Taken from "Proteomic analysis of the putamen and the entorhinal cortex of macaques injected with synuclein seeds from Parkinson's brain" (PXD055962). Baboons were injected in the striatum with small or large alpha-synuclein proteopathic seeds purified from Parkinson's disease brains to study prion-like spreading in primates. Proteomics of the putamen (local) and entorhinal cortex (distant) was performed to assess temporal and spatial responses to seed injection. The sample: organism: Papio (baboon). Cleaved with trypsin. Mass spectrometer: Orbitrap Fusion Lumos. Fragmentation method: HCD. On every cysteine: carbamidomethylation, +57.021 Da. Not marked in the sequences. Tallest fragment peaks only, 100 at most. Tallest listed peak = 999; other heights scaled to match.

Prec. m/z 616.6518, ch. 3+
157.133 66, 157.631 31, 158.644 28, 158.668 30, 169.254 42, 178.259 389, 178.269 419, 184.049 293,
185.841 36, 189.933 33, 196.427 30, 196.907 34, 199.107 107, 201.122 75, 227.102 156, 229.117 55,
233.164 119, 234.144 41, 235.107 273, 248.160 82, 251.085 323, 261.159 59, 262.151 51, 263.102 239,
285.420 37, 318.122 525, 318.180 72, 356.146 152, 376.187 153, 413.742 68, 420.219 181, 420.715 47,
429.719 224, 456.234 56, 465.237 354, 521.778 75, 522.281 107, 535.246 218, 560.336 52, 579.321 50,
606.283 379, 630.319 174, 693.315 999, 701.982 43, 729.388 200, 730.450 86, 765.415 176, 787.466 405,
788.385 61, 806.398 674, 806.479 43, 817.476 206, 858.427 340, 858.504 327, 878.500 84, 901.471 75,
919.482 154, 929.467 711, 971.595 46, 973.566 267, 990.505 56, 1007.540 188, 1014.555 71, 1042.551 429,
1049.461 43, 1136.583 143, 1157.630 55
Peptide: DRVTSAVEALLSADSASR (0.99)
Mods: none | Theoretical neutral mass: 1846.9385 Da | Bond coverage: 10 of 17 | Source protein: Ubiquitin carboxyl-terminal hydrolase (USP5, A0A096NXI9) | Protein positions: 145-162 | Stretches of unproven order: D1-A6, S15-A16, S17-R18
Annotated peaks: 201.122 is internal VT, 229.117 is internal VE, 262.151 is y2+, 420.219 is y4+, 420.715 is b8-H2O++, 429.719 is b8++, 456.234 is b9-H2O++, 465.237 is b9++, 521.778 is b10++, 535.246 is y5+, 606.283 is y6+, 630.319 is b6+, 693.315 is y7+, 729.388 is b7+, 788.385 is y8-H2O+, 806.398 is y8+, 858.427 is b8+, 901.471 is y9-H2O+, 919.482 is y9+, 929.467 is b9+, 1014.555 is a10+, 1042.551 is b10+